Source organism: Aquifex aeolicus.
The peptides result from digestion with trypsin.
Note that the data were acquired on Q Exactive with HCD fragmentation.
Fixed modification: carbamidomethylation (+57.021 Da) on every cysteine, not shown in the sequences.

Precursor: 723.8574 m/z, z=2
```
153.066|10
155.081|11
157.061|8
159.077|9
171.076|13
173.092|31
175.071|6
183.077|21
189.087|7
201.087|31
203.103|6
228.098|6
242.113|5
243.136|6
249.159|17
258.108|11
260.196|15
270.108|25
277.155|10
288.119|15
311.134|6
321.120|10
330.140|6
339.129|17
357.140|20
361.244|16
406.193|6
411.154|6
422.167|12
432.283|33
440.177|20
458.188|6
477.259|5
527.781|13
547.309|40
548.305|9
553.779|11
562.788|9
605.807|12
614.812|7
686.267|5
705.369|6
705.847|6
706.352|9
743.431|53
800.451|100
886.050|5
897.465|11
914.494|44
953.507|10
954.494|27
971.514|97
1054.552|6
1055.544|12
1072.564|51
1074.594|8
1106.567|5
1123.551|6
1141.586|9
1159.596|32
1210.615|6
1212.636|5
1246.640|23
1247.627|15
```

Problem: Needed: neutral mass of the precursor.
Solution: The calculation (m/z − 1.00728) × 2 returns 1445.700 Da.

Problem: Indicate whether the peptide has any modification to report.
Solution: Nope.

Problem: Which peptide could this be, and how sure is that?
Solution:
1) EASSTGNGPVDATIK [0.99]

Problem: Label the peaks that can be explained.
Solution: 260.196 y2 +IK, 361.244 y3 +T, 432.283 y4 +A, 547.309 y5 +D, 743.431 y7 +PV, 800.451 y8 +G, 914.494 y9 +N, 971.514 y10 +G, 1072.564 y11 +T, 1159.596 y12 +S, 1246.640 y13 +S, 201.087 b2 +EA, 288.119 b3 +S, 897.465 y9-NH3, 953.507 y10-H2O, 954.494 y10-NH3, 477.259 y10-H2O 2+, 1054.552 y11-H2O, 1055.544 y11-NH3, 527.781 y11-H2O 2+, 1141.586 y12-H2O, 614.812 y13-H2O 2+, 183.077 b2-H2O, 270.108 b3-H2O, 357.140 b4-H2O, 458.188 b5-H2O, 686.267 b8-H2O, 173.092 a2, 155.081 internal GP, 157.061 internal SS-H2O, 159.077 internal AS, 171.076 internal ST-H2O, 175.071 internal SS, 189.087 internal ST, 330.140 internal TGNG

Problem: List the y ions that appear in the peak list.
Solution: y2, y3, y4, y5, y7, y8, y9, y10, y11, y12 and y13.

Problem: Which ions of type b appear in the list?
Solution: b2 and b3.

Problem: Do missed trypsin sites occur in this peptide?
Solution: No site was missed.